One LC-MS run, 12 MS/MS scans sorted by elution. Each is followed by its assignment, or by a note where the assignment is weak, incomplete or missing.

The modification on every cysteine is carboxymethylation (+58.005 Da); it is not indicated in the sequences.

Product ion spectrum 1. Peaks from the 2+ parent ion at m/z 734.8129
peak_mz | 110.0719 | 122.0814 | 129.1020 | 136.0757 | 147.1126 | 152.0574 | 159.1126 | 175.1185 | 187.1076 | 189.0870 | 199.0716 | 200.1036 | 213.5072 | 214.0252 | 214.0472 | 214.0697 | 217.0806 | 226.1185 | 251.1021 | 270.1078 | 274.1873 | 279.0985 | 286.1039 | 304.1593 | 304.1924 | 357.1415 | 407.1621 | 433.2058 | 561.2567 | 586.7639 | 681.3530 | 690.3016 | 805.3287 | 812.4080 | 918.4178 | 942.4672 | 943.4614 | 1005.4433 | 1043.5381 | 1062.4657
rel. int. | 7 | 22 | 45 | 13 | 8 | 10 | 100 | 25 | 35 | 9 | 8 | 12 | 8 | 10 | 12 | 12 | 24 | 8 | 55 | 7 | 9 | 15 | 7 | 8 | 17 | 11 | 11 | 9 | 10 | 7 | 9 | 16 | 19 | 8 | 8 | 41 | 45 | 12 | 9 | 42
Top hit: DYQGSLDEQEER
Posterior probability: 99%
Formula: C59H89N17O27; Protein's organism: Callithrix jacchus; Neutral mass: 1467.611 Da
Assignments: y(1) 175.1185; y(2) 304.1593; y(3) 433.2058; y(4) 561.2567; y(5) 690.3016; y(6) 805.3287; y(7) 918.4178; y(8) 1005.4433; y(9) 1062.4657; b(2) 279.0985; b(3) 407.1621; y(10)-H2O++ 586.7639; a(2) 251.1021; Y immonium 136.0757

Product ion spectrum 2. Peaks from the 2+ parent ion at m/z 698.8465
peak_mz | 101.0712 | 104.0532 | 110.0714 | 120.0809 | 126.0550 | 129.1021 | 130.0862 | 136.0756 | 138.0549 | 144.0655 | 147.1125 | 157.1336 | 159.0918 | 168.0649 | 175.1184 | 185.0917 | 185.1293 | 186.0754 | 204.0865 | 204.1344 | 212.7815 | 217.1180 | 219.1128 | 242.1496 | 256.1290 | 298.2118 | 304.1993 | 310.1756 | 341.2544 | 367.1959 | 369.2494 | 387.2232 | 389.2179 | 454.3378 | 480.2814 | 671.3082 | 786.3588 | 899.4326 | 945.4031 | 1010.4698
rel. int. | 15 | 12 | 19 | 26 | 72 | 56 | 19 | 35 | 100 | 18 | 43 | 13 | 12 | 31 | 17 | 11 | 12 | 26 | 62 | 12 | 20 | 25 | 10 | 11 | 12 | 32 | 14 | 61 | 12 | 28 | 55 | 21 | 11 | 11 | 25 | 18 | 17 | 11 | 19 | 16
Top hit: TVEHGFPNQPSAL
Posterior probability: 60%
Other possibilities: none of these (40%)
Neutral mass: 1395.678 Da
Assignments: y(4) 387.2232; b(6) 671.3082; b(9) 1010.4698; y(2)-H2O 185.1293; Q immonium 101.0712; H immonium 110.0714; F immonium 120.0809

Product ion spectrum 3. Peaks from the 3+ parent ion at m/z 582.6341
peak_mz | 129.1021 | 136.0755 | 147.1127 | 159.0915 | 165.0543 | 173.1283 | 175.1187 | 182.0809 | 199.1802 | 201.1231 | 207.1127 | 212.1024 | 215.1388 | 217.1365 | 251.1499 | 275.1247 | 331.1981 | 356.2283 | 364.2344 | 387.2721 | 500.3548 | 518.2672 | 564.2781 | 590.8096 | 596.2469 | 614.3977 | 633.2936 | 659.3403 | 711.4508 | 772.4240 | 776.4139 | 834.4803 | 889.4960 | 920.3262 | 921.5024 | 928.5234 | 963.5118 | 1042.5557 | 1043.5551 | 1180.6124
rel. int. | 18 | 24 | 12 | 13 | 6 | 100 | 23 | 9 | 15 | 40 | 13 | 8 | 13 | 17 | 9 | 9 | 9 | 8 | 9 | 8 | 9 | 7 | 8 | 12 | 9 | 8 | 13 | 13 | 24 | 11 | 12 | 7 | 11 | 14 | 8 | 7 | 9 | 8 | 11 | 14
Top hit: LLSAAYVDSHKWEAR
Posterior probability: 35%
Other possibilities: none of these (65%)
Neutral mass: 1744.880 Da
Assignments: y(1) 175.1187; y(9)++ 564.2781; a(2) 199.1802; Y immonium 136.0755; W immonium 159.0915

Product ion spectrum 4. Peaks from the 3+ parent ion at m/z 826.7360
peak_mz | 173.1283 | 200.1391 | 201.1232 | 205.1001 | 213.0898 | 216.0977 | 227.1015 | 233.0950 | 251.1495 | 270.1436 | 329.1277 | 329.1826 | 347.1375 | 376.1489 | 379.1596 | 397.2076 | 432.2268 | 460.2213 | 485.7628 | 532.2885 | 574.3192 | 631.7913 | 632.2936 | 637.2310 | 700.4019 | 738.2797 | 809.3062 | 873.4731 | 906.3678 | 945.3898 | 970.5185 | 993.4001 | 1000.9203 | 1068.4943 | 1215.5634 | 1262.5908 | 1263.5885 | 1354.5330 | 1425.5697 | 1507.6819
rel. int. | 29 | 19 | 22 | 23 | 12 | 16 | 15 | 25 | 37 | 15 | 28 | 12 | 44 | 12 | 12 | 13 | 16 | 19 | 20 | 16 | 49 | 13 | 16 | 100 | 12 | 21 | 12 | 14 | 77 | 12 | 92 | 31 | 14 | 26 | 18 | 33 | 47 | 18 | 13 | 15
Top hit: IHPSTSTSQEFYEPGLEPSATAK with an M+1 precursor
Posterior probability: 90%
Formula: C109H165N27O39; Protein's organism: Callithrix jacchus; Neutral mass: 2477.186 Da (M+1 peak)
Assignments: y(6) 574.3192; y(9) 873.4731; y(10) 970.5185; y(10)++ 485.7628; b(2) 251.1495; b(10) 1068.4943; b(11) 1215.5634; b(13) 1507.6819; y(2)-H2O 200.1391; y(2)-NH3 201.1232; int EPGL 397.2076

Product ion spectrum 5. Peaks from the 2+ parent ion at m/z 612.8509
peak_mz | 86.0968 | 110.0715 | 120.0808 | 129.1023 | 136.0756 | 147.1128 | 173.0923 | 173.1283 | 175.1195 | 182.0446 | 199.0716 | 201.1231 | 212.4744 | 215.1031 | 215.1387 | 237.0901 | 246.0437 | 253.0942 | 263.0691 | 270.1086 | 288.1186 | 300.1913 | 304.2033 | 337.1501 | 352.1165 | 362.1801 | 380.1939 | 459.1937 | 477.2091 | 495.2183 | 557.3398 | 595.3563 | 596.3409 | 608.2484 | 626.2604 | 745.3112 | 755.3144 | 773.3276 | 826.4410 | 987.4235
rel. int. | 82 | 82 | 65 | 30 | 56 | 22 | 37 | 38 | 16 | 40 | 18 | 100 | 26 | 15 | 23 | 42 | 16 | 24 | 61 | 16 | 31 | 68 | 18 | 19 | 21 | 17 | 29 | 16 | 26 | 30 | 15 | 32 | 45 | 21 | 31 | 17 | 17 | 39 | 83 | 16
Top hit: SIVVPGN(deam)ATIPR
Posterior probability: 70%
Other possibilities: none of these (30%)
Neutral mass: 1223.687 Da
Assignments: y(1) 175.1195; y(5) 557.3398; y(8) 826.4410; b(2) 201.1231; b(3) 300.1913; a(2) 173.1283; int PGN(deam) 270.1086; int N(deam)AT 288.1186; L/I immonium 86.0968

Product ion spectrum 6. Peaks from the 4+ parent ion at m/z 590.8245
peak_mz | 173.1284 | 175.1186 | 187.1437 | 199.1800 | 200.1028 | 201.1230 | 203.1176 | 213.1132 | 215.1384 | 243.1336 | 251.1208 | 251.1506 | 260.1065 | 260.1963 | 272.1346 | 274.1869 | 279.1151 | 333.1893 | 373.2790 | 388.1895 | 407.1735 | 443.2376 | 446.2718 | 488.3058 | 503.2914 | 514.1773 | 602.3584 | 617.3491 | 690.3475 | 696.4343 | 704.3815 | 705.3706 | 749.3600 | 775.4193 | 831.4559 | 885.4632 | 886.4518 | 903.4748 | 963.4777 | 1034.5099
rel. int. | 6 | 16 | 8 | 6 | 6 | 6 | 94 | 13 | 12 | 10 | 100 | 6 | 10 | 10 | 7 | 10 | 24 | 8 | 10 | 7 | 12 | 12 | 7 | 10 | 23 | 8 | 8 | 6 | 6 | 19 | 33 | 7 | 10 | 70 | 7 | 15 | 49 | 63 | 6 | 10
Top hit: PRPVGGTTGSQIQHLTQVGIASR
Posterior probability: 90%
Formula: C100H170N34O32; Neutral mass: 2359.269 Da
Assignments: y(1) 175.1186; y(3) 333.1893; y(4) 446.2718; y(5) 503.2914; y(6) 602.3584; y(8) 831.4559

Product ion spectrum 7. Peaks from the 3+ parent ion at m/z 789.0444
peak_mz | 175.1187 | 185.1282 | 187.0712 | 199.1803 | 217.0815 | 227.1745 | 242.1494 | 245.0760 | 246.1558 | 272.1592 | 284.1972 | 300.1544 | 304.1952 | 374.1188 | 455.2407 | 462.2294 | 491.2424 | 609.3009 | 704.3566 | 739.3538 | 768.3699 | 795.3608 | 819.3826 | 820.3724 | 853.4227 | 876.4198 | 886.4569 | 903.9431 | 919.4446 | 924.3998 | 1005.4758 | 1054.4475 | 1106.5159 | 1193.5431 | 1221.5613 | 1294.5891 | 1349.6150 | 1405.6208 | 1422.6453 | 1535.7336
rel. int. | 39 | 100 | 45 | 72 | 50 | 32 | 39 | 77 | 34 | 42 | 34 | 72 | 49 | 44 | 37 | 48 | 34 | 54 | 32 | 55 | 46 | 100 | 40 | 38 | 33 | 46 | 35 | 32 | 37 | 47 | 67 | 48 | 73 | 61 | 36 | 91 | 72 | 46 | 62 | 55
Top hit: LADEETGIIQTSTEHTFSEQK with an M+1 precursor
Posterior probability: 99%
Formula: C100H158N26O40; Protein's organism: Callithrix jacchus; Neutral mass: 2364.111 Da (M+1 peak)
Assignments: y(4) 491.2424; y(6) 739.3538; y(7) 876.4198; y(9) 1106.5159; y(10) 1193.5431; y(11) 1294.5891; y(12) 1422.6453; y(13) 1535.7336; y(13)++ 768.3699; y(15)++ 853.4227; y(16)++ 903.9431; b(2) 185.1282; b(3) 300.1544; y(12)-NH3 1405.6208; a(3) 272.1592; int AD 187.0712; int II-CO 199.1803; int SE 217.0815; int II 227.1745; int IQ 242.1494; int DE 245.0760; int GII 284.1972; int DEE 374.1188

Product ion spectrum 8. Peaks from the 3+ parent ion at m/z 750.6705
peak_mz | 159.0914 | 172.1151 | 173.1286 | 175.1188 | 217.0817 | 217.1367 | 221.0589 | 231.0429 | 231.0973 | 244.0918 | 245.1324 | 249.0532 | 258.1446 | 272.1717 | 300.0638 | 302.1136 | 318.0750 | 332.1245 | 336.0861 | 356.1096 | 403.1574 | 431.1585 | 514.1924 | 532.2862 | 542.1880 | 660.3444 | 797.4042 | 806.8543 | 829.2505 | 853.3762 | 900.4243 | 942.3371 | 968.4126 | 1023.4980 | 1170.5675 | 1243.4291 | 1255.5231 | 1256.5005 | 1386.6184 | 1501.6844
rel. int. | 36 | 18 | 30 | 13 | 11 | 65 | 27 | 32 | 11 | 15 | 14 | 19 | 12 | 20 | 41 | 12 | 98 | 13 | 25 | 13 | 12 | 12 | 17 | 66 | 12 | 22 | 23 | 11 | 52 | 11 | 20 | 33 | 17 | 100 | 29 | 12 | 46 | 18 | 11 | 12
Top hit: CSSIGIQDSEFPEHQPYPR with an M+2 precursor
Posterior probability: 99%
Formula: C97H142N26O34S; Protein's organism: Callithrix jacchus; Neutral mass: 2248.990 Da (M+2 peak)
Assignments: y(1) 175.1188; y(2) 272.1717; y(4) 532.2862; y(5) 660.3444; y(6) 797.4042; y(8) 1023.4980; y(9) 1170.5675; y(12) 1501.6844; y(15)++ 900.4243; b(2) 249.0532; b(3) 336.0861; y(13)-NH3++ 806.8543; b(2)-H2O 231.0429; b(3)-H2O 318.0750; b(4)-H2O 431.1585; a(2) 221.0589; int SE 217.0817; int QD 244.0918; int SIG 258.1446

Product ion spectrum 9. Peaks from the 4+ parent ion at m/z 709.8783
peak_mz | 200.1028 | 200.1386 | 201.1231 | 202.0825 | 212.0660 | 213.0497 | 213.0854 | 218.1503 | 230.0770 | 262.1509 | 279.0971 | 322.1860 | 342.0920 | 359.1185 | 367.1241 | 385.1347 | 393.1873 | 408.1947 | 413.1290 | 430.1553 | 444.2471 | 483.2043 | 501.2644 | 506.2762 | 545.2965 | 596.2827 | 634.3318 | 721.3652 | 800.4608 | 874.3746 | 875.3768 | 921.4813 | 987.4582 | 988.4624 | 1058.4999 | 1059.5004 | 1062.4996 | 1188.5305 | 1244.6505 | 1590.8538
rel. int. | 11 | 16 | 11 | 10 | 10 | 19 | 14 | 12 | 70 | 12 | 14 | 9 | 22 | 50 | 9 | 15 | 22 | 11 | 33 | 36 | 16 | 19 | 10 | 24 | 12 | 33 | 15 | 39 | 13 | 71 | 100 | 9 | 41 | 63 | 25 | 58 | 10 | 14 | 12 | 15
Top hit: KKPDPLEIGYQAHLPPESLSQLMSR with an M+2 precursor
Posterior probability: 90%
Formula: C126H204N34O38S; Protein's organism: Callithrix jacchus; Neutral mass: 2835.484 Da (M+2 peak)
Assignments: y(2) 262.1509; y(3) 393.1873; y(4) 506.2762; y(5) 634.3318; y(6) 721.3652; y(8) 921.4813; b(14) 1590.8538

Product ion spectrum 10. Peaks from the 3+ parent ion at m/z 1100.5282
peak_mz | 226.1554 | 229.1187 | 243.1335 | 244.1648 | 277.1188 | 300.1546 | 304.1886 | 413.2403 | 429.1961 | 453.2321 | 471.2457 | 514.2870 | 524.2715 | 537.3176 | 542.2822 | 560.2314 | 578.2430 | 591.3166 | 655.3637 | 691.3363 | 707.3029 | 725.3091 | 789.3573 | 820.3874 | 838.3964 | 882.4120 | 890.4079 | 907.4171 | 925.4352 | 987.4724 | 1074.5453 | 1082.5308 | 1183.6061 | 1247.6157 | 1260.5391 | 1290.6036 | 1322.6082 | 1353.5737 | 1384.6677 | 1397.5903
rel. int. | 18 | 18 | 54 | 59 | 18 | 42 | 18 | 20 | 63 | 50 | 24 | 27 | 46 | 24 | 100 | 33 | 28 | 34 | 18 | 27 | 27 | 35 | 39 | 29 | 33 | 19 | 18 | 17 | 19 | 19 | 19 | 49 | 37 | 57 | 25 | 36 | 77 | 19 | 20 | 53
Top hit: ELLDALPMDAYTHGCILHPELTTDSM(ox)IPK with an M+1 precursor
Posterior probability: 90%
Formula: C144H228N34O48S3; Neutral mass: 3298.563 Da (M+1 peak)
Assignments: y(2) 244.1648; y(5) 591.3166; y(11) 1247.6157; y(12) 1384.6677; y(23)++ 1322.6082; b(2) 243.1335; b(4) 471.2457; b(5) 542.2822; b(6) 655.3637; y(2)-H2O 226.1554; y(23)-CH4SO++ 1290.6036; b(4)-H2O 453.2321; b(5)-H2O 524.2715; a(5) 514.2870; int LDA 300.1546; int LLDA 413.2403

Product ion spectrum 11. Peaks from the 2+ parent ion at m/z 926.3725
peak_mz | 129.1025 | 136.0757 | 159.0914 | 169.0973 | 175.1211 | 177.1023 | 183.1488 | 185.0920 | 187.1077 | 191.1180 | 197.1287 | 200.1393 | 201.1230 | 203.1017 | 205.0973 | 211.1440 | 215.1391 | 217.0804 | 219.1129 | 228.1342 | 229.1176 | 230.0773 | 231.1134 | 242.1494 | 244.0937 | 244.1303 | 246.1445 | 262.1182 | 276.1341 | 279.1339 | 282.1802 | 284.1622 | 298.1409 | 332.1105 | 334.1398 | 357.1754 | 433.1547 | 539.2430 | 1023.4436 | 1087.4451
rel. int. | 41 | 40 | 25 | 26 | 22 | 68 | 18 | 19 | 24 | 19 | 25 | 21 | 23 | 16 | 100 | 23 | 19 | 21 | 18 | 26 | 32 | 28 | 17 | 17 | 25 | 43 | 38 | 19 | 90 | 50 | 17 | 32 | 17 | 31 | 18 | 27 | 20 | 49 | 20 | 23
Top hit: GFAFDCDDVNFTTDNL
Posterior probability: 60%
Other possibilities: none of these (40%)
Neutral mass: 1850.730 Da
Assignments: y(2) 246.1445; b(2) 205.0973; b(3) 276.1341; y(2)-H2O 228.1342; y(2)-NH3 229.1176; a(2) 177.1023; int AFD 334.1398

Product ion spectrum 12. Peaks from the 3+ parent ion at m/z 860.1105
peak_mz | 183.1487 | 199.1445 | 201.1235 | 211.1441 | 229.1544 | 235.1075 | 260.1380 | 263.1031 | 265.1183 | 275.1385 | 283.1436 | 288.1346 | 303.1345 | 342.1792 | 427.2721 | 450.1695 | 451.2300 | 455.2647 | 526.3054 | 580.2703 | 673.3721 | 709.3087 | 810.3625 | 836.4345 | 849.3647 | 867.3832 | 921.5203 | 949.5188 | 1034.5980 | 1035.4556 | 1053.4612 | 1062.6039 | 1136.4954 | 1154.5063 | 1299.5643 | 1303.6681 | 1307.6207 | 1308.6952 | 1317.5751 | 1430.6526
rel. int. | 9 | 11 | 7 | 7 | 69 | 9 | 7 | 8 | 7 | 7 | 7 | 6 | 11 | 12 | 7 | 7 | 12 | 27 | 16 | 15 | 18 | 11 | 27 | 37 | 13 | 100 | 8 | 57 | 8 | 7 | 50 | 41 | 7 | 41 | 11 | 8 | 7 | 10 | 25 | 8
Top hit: VVPPFIAFYLLYTWGTEEFER with an M+1 precursor
Posterior probability: 99%
Formula: C128H177N25O32; Protein's organism: Callithrix jacchus; Neutral mass: 2577.310 Da (M+1 peak)
Assignments: y(3) 451.2300; y(4) 580.2703; y(5) 709.3087; y(6) 810.3625; y(7) 867.3832; y(8) 1053.4612; y(9) 1154.5063; y(10) 1317.5751; y(11) 1430.6526; b(2) 199.1445; y(7)-H2O 849.3647; y(8)-H2O 1035.4556; y(9)-H2O 1136.4954; y(10)-H2O 1299.5643; int TW-CO 260.1380; int YT 265.1183; int TW 288.1346; int PPF 342.1792; int PPFI 455.2647; int PPFIA 526.3054; int PPFIAF 673.3721

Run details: The study's record names Callithrix jacchus and Mus musculus. Recorded for this sample: health: normal; time: adult; extract: postsynaptic density fraction. For digestion, trypsin was used. Mass spectrometer Q Exactive HF-X, fragmentation HCD.